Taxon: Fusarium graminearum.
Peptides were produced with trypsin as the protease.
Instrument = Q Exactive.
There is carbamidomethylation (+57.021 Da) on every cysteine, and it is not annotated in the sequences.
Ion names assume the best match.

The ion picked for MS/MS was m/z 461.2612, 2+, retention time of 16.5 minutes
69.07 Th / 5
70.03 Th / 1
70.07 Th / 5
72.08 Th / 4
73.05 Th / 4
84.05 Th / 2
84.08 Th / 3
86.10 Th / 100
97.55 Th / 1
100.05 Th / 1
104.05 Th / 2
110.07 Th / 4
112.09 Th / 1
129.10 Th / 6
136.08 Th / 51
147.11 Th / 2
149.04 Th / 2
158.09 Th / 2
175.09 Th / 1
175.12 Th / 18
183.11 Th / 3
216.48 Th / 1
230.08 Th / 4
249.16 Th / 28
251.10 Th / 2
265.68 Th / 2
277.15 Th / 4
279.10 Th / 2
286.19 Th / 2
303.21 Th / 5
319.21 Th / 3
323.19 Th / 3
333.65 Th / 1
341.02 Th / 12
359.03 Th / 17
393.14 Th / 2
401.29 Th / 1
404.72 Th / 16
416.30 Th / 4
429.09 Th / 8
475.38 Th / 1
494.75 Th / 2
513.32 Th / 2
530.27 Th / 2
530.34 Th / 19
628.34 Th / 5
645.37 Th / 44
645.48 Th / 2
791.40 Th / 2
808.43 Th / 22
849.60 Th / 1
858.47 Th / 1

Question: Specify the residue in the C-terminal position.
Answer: It is arginine (R).

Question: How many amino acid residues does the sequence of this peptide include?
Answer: Its length is 7 residues.

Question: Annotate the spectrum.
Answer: y1 (175.12); y2 (303.21); y3 (416.30); y4 (530.34); y4 2+ (265.68); y5 (645.37); y5 2+ (323.19); y6 (808.43); y6 2+ (404.72); b2 (277.15); y1-NH3 (158.09); y2-NH3 (286.19); y4-NH3 (513.32); y5-NH3 (628.34); y6-NH3 (791.40); a2 (249.16); internal-DN (230.08); internal-YD-CO (251.10); internal-YD (279.10); internal-YDN (393.14); K-NH3 immonium (84.08); L/I immonium (86.10); R-NH3 immonium (112.09); Y immonium (136.08)

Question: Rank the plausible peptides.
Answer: IYDNIKR (secure)